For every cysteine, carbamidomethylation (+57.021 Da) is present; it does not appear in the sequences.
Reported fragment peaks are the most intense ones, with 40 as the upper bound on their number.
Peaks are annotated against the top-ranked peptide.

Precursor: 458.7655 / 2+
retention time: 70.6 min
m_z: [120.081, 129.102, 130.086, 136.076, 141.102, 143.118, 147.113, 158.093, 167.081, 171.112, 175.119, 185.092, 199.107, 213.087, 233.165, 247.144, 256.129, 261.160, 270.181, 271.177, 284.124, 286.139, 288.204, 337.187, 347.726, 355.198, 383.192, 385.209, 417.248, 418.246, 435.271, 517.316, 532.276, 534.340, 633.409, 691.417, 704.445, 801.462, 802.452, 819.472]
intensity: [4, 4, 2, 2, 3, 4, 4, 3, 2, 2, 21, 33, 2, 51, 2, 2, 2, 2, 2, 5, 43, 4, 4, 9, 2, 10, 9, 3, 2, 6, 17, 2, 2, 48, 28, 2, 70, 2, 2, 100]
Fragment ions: 175.119 [y1], 288.204 [y2], 435.271 [y3], 534.340 [y4], 633.409 [y5], 704.445 [y6], 819.472 [y7], 213.087 [b2], 284.124 [b3], 383.192 [b4], 158.093 [y1-17], 271.177 [y2-17], 418.246 [y3-17], 517.316 [y4-17], 801.462 [y7-18], 802.452 [y7-17], 185.092 [a2], 256.129 [a3], 355.198 [a4], 143.118 [AV-28 internal], 171.112 [AV internal], 233.165 [FL-28 internal], 247.144 [VF internal], 261.160 [FL internal], 270.181 [AVV internal], 286.139 [DAV internal], 385.209 [DAVV internal], 417.248 [AVVF internal], 120.081 [F immonium]
Best match: PDAVVFLR - 99%
Modifications: none
Elemental formula: C43H69N11O11
Theoretical neutral mass: 915.5178 Da
Error: -1.5 ppm
Intensity explained: 93%
Measured neutral mass: 915.516 Da
Peptide ends: one end was not made by the enzyme

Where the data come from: The analysed material came from Dicentrarchus labrax. Recorded for this sample: material: blood serum. Proteolysis: trypsin. Acquisition instrument: Orbitrap Exploris 480.